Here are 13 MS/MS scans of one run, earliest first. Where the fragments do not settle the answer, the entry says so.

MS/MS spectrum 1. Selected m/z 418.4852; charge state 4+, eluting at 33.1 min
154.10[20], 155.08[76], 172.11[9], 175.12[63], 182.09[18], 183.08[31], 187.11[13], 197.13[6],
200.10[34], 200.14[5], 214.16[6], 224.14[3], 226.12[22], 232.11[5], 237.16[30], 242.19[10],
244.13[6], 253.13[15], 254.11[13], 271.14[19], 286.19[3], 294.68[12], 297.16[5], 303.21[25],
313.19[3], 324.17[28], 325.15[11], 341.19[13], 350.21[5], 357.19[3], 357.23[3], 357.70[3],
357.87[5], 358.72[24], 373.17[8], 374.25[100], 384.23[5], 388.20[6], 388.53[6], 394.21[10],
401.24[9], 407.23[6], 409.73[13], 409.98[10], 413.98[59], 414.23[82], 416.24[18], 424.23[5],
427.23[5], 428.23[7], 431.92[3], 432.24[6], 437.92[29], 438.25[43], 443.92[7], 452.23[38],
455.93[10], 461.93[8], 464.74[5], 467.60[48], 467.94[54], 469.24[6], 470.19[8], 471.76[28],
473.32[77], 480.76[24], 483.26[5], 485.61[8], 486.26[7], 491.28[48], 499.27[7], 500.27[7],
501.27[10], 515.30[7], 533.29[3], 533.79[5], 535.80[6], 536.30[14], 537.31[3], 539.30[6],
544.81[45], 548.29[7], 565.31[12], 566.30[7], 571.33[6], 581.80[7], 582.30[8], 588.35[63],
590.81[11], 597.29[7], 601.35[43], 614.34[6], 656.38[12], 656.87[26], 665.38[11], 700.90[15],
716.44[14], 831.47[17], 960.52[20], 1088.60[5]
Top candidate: unidentified
Measured neutral mass: 1669.912 Da

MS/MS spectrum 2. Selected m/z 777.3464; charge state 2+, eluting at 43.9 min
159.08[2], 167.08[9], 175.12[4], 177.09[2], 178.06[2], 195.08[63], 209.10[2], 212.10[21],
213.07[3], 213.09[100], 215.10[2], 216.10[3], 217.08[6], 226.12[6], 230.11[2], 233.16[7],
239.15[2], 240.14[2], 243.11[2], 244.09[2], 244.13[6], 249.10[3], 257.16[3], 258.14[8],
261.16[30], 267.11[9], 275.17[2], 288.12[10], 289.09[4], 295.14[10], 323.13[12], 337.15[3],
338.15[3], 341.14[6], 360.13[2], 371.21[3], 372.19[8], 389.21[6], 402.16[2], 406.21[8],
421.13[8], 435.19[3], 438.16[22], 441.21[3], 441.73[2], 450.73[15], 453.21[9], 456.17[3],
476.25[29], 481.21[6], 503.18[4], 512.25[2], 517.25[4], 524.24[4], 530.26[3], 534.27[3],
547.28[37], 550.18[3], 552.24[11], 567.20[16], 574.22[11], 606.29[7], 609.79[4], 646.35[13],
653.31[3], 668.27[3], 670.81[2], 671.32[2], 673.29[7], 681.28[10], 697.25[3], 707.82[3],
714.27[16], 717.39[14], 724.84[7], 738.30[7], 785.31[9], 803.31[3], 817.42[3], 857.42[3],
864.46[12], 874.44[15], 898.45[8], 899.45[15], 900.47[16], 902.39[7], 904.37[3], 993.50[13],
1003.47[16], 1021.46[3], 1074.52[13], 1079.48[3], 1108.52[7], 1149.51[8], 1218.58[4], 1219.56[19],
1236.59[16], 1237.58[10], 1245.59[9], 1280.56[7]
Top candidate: no peptide assigned
Measured neutral mass: 1552.678 Da
Several fragments fit a peptide of similar m/z: VDEHAEGPSVQMQK, 2+, precursor 777.86. Ions: b2 215.10, y2 275.17, y3 406.21, b4 481.21, y4 534.27, b5 552.24, b6 681.28, b7 738.30, y7 817.42, y8 874.44, b10 1021.46, y10 1074.52, b11 1149.51, b12 1280.56

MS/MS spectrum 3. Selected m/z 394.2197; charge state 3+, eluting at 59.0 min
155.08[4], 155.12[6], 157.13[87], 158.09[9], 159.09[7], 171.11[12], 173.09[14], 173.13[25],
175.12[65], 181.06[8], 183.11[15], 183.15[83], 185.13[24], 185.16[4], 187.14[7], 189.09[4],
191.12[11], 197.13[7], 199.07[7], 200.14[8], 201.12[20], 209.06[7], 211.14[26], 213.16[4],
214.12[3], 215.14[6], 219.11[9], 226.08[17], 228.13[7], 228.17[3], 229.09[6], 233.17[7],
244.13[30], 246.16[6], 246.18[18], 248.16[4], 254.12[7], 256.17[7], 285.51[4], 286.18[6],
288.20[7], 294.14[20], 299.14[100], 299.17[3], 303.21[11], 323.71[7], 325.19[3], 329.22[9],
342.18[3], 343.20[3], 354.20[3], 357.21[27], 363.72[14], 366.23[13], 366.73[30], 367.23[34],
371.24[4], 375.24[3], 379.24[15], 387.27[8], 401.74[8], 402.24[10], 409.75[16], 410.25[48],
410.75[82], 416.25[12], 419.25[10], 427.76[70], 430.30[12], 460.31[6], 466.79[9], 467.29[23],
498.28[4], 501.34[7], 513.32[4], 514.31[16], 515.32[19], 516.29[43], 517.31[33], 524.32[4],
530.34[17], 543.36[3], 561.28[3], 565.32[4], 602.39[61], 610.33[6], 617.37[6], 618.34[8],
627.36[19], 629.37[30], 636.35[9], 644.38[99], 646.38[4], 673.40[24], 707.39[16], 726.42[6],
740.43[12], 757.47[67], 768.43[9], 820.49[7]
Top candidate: YYPLNNIRK
Est. probability: 0.90
Alternative assignments: n/a
Molecular formula: C55H85N15O14; Calculated monoisotopic mass: 1179.6400 Da; Mass error: -2.3 ppm; Protein match: 2-oxoglutarate dehydrogenase E1 component (sucA, Q5LXC7); Measured neutral mass: 1179.637 Da
Ion assignments:
y3-17^2 200.14
y7^3 285.51
y2-17 286.18
a2 299.14
y2 303.21
int. PLN 325.19
int. LNN 342.18
y6^2 379.24
y7-17^2 419.25
y7^2 427.76
int. NNIR 498.28
y4-17 513.32
y4 530.34
y5-17 627.36
y5 644.38
y6-17 740.43
y6 757.47
Probably co-isolated: AITAALVK, 2+, precursor 393.76. Ions: b2 185.13, y2 246.18, b4 357.21, y4 430.30, y5 501.34, y6 602.39

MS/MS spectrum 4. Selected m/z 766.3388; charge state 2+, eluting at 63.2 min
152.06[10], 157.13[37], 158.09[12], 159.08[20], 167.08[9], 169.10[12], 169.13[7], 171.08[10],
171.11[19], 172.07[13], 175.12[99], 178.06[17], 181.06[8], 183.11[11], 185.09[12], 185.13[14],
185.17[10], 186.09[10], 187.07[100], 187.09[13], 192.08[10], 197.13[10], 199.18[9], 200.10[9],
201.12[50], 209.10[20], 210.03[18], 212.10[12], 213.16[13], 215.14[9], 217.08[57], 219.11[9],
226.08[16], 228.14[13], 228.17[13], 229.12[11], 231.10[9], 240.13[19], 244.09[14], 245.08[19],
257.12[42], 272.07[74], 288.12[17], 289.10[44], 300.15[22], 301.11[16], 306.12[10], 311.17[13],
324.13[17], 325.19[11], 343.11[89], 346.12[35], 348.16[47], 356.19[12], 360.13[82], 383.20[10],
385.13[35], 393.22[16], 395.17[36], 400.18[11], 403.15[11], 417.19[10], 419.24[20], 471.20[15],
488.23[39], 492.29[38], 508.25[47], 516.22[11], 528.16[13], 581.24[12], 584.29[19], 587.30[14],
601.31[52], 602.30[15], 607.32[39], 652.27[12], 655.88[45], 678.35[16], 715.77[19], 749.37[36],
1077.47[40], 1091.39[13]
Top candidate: not identified
Measured neutral mass: 1530.663 Da

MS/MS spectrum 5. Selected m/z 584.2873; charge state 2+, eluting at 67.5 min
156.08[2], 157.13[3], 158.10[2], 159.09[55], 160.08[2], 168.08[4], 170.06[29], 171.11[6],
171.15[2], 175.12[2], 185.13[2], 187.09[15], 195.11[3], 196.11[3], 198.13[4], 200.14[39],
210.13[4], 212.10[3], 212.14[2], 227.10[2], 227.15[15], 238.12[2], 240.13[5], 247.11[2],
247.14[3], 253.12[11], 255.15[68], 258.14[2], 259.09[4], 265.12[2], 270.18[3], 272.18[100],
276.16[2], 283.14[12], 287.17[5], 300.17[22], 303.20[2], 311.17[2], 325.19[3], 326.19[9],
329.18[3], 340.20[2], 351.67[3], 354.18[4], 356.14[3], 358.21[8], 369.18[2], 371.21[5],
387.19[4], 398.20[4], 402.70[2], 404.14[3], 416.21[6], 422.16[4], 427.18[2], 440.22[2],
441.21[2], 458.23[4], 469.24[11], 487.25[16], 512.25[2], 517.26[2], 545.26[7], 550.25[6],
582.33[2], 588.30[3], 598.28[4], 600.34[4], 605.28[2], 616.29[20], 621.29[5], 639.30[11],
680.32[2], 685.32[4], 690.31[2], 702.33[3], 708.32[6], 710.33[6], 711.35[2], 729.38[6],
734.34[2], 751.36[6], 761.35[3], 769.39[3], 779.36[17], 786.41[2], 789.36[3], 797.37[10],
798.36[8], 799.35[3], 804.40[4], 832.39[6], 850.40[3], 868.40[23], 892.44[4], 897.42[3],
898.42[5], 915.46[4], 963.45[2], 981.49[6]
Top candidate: WISGFVDSEK
Est. probability: 0.30
Alternative assignments: another sequence or form, probability 0.70
Measured neutral mass: 1166.560 Da
Ion assignments:
immonium W 159.09
y2-18 258.14
a2 272.18
y2 276.16
b2 300.17
y8-18 850.40
y8 868.40
y9 981.49

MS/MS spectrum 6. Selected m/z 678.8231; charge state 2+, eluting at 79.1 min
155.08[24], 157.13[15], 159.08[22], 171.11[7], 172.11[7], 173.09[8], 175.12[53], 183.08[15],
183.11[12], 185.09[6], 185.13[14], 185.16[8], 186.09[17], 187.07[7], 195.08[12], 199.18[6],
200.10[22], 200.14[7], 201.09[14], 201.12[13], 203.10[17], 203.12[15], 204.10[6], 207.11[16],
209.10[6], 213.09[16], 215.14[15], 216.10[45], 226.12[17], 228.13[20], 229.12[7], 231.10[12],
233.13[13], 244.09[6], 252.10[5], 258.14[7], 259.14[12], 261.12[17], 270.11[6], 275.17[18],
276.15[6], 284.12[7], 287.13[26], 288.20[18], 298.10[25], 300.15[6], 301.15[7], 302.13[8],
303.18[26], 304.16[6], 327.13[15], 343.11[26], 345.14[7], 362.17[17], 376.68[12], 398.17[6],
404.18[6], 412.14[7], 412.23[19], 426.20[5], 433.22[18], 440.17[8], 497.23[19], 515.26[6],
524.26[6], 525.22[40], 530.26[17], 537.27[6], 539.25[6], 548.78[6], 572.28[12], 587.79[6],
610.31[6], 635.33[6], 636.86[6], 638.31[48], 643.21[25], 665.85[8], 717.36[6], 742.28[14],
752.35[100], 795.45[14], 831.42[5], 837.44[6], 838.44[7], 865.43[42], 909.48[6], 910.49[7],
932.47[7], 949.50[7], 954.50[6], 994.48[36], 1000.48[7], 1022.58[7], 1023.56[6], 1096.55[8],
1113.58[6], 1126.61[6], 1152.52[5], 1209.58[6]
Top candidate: HC(cam)GGLLNIETGGAG as its M+1 isotope
Est. probability: 0.90
Alternative assignments: n/a
Molecular formula: C55H90N18O20S; Calculated monoisotopic mass: 1354.6299 Da; Measured neutral mass: 1355.632 Da (M+1 peak)
Ion assignments:
y3-18 186.09
y3 204.10
int. TGG 216.10
int. GGL 228.13
y4 261.12
a2 270.11
int. TGGA 287.13
b2 298.10
int. ETGG 345.14
y5 362.17
b7^2 376.68
b4 412.14
b8^2 433.22
a5 497.23
b5 525.22
a6 610.31
b6 638.31
b7 752.35
y9 831.42
a8 837.44
a8 13C 838.44
b8 865.43
b9 994.48
b12 1209.58

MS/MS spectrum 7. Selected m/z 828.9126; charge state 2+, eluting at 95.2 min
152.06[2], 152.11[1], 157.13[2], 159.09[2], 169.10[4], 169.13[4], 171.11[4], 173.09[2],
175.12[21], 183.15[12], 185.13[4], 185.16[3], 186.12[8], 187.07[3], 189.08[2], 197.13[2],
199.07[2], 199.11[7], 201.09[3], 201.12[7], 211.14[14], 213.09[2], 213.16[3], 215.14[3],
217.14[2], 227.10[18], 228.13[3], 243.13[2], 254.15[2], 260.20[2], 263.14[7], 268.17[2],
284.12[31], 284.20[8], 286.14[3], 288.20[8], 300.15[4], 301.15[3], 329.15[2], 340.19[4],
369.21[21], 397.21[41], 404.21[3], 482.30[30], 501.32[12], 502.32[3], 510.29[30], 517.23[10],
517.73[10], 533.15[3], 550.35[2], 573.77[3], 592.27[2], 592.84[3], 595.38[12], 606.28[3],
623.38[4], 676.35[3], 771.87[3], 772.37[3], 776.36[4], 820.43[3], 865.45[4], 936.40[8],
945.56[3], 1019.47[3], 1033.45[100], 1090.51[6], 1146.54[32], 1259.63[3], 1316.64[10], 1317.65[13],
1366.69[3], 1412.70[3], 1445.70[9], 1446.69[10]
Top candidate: unknown
Measured neutral mass: 1655.811 Da
Several fragments fit a peptide of similar m/z: LPEGILPC(cam)C(cam)DVINR, 2+, precursor 828.41. Ions: y1 175.12, b2 211.14, b3 340.19, b4 397.21, b5 510.29, b6 623.38, y7 936.40, y8 1033.45, y9 1146.54, y10 1259.63, y11 1316.64

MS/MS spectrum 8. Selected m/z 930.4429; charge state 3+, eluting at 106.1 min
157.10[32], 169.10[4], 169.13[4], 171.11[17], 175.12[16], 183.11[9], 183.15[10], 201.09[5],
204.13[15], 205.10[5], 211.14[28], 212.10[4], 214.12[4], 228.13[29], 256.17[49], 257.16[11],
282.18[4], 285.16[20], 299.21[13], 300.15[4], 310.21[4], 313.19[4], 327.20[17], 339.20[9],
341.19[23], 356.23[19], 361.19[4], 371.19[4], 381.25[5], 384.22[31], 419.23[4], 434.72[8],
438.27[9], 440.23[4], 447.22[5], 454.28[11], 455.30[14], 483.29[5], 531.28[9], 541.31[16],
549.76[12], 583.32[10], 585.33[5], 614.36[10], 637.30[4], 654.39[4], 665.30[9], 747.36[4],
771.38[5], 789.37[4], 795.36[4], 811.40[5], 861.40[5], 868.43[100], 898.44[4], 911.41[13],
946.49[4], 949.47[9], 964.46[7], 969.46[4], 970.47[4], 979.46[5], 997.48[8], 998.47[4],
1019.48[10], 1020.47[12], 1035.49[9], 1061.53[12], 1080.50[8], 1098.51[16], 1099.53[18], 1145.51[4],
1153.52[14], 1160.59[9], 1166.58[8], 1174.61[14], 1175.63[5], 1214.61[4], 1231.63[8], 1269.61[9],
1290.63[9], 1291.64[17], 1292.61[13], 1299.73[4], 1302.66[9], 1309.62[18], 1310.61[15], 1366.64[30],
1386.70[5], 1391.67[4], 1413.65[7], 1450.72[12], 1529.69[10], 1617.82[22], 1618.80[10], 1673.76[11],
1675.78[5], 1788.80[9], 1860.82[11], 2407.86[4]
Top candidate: no reliable match
Measured neutral mass: 2788.307 Da
Several fragments fit a peptide of similar m/z: GVVAGVFGLEADGSYGPNTEPGMELHGK, 3+, precursor 930.11. Ions: b2 157.10, y2 204.13, b3 256.17, b4 327.20, y3 341.19, b5 384.22, y4 454.28, b6 483.29, y5 583.32, y7 771.38, y8 868.43, y9 997.48, y12 1309.62, y13 1366.64, y16 1673.76, y17 1788.80

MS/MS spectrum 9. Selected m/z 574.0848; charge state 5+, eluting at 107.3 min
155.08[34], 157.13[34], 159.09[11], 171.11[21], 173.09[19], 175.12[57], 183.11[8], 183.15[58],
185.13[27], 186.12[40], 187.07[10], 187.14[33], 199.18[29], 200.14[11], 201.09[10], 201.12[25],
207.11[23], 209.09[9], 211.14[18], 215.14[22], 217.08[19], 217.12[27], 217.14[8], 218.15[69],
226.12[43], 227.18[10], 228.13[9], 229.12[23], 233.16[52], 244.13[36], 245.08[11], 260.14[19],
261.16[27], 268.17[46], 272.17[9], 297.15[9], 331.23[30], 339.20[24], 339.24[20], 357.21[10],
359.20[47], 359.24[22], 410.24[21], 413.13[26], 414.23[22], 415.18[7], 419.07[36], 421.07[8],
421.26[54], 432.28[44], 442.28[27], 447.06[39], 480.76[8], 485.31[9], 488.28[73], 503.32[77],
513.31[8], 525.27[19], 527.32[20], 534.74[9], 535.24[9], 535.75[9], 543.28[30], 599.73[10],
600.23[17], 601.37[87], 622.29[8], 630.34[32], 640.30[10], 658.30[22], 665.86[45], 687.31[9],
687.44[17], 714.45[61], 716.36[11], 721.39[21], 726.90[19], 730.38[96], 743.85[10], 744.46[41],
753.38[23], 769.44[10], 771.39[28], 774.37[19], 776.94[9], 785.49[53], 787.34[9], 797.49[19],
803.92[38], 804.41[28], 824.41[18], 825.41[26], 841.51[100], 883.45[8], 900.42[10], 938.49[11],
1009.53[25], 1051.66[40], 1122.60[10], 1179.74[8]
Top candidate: unidentified
Measured neutral mass: 2865.388 Da
Several fragments fit a peptide of similar m/z: GKPPSQETIAIIEALR, 3+, precursor 575.00. Ions: y1 175.12, b2 186.12, y3 359.24, y4 488.28, y5 601.37, y6 714.45, y7 785.49, b8 825.41, b9 938.49, b10 1009.53

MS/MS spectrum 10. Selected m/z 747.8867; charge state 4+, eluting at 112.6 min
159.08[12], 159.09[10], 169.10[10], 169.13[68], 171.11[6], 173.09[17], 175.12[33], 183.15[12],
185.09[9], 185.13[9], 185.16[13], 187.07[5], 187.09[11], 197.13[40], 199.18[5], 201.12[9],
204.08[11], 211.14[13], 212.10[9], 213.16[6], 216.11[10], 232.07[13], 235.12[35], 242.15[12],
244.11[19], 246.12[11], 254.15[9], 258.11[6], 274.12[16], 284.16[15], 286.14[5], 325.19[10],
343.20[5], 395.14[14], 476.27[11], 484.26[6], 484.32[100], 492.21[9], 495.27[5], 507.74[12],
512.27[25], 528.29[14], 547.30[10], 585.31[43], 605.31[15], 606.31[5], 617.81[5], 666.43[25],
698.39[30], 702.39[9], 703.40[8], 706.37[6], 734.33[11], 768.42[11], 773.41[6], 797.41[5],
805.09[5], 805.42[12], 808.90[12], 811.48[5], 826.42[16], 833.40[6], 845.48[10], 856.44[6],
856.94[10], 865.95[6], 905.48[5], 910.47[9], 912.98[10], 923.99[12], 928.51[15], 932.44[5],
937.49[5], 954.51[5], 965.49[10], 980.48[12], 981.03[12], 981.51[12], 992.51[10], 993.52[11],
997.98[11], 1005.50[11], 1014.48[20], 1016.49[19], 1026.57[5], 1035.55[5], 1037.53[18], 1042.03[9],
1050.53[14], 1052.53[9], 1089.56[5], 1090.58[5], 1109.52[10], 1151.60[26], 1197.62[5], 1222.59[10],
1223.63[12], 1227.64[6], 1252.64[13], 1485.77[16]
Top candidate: no confident match
Measured neutral mass: 2987.518 Da

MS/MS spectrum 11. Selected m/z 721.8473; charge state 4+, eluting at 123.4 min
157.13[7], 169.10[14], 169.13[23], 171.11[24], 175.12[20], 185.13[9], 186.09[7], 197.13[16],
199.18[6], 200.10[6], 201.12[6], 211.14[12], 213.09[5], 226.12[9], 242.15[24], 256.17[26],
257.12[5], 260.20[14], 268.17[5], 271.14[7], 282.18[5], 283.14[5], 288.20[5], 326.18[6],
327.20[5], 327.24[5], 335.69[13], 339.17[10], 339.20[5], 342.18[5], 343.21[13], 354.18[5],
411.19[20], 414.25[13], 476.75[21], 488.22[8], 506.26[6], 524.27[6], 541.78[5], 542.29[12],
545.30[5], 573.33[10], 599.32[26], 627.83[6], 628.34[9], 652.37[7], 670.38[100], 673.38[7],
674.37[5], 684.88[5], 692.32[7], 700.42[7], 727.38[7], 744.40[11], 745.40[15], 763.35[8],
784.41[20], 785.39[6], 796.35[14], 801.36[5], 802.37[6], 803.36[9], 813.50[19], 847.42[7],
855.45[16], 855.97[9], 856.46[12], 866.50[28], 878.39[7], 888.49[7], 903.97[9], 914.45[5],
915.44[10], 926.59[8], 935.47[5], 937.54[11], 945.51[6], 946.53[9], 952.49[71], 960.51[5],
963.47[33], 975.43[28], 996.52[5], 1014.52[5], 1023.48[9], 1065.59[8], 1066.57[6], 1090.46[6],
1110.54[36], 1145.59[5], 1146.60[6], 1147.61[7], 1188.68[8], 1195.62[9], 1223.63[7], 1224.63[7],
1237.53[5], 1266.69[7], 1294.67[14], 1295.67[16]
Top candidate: no confident match
Measured neutral mass: 2883.360 Da

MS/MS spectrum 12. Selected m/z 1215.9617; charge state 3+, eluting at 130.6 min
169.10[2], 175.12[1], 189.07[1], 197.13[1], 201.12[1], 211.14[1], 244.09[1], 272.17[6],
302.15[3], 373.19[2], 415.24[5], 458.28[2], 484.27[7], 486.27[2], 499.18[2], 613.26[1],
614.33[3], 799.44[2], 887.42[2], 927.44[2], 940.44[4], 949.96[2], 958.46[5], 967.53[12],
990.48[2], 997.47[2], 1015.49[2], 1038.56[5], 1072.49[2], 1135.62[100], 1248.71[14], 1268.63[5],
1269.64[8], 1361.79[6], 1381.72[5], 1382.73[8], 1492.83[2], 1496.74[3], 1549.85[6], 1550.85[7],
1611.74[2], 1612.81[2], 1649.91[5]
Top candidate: no reliable match
Measured neutral mass: 3644.863 Da
Several fragments fit a peptide of similar m/z: LGLMAQTGDAGGPVIDDQGTVVGMLLPAPATGQQLPR, 3+, precursor 1215.63. Ions: y1 175.12, y2 272.17, b4 415.24, b5 486.27, b6 614.33, b9 887.42, b10 958.46, y9 967.53, b11 1015.49, y11 1135.62, y12 1248.71, b14 1268.63, y13 1361.79, b15 1381.72, y14 1492.83, b16 1496.74, y15 1549.85

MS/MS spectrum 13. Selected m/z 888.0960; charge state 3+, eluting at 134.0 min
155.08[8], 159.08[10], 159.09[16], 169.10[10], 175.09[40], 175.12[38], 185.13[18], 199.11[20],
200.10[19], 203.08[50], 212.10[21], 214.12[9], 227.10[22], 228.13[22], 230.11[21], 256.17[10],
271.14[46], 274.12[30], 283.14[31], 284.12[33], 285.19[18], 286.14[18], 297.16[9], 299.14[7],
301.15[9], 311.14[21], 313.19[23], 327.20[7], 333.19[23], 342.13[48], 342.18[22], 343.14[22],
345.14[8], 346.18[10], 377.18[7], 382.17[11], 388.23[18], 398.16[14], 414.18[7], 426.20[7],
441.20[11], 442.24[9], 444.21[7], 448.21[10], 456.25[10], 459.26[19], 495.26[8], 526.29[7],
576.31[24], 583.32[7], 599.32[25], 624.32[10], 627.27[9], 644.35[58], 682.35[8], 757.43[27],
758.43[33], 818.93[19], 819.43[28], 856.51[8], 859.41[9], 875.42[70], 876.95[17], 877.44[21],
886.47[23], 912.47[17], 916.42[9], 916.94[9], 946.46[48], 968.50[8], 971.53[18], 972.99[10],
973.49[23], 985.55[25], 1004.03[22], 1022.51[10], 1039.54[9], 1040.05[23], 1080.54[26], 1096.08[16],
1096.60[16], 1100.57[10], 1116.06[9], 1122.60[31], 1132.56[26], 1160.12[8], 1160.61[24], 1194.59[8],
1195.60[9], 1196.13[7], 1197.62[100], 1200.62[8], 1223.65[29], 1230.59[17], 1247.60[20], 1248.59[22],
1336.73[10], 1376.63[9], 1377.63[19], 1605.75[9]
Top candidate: no peptide assigned
Measured neutral mass: 2661.266 Da
Several fragments fit a peptide of similar m/z: GVGVYFITQNPADVPEDVLGQLGNR, 3+, precursor 886.79. Ions: y1 175.12, b3 214.12, b4 313.19, y3 346.18, y4 459.26, y6 644.35, y7 757.43, y8 856.51, y9 971.53, y10 1100.57, y11 1197.62

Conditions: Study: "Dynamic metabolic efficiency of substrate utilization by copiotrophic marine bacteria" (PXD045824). Species listed for the study: Alteromonas macleodii and Ruegeria pomeroyi DSS-3. Sample conditions: strain: DSS-3; material: cells; medium: acetate. Proteolytic enzyme: trypsin. Data were collected on Orbitrap Fusion.